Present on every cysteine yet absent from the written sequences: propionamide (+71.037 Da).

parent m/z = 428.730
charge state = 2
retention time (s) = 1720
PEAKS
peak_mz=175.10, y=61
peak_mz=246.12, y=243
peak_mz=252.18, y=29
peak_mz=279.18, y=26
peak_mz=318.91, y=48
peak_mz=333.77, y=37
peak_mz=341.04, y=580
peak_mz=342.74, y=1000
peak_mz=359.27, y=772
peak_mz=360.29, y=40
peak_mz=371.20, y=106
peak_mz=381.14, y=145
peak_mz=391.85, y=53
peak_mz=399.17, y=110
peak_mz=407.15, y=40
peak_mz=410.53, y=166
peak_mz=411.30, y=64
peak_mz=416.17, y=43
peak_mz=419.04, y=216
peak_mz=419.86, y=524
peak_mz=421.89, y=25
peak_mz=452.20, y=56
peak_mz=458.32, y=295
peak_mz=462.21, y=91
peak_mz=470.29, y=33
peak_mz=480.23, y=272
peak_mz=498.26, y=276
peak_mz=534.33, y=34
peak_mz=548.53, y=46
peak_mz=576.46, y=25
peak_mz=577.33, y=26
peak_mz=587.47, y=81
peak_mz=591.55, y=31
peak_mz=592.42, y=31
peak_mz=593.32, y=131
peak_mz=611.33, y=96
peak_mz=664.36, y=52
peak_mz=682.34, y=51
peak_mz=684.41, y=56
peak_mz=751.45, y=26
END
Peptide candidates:
1. DGPEVIAR (prob. 99%)
Chemical formula: C36H61N11O13; Explained intensity: 72%; Bond coverage: 6 of 7; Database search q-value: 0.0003; From protein: Glycoside hydrolase, family 4 (CD630_25090, Q182J3); Neutral mass: 855.445 Da; Residues the ladder does not order: D1-G2
Fragment matches:
342.74 → y6²⁺
359.27 → y3
419.86 → parent-H2O²⁺
458.32 → y4
498.26 → b5
480.23 → b5-H2O
246.12 → y2
381.14 → b4-H2O
593.32 → b6-H2O
399.17 → b4
371.20 → y7²⁺ or a4
611.33 → b6
587.47 → y5
175.10 → y1
684.41 → y6
664.36 → b7-H2O
682.34 → b7
360.29 → y3 13C
470.29 → a5
252.18 → b3-H2O

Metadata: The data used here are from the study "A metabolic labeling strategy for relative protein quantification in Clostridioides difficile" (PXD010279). Sampled organism(s): Clostridioides difficile 630. The sample: strain: 630Δerm; material: cells; extract: cytosolic protein fraction; medium: brain heart infusion (BHI) complex medium; time: late exponential phase; internal standard: 15N-labelled cells grown on 15N-CDCM. Digestion: trypsin. The instrument was LTQ Orbitrap Velos, and the fragmentation method was CID. Fragment masses are of low resolution, good to about 0.5 m/z.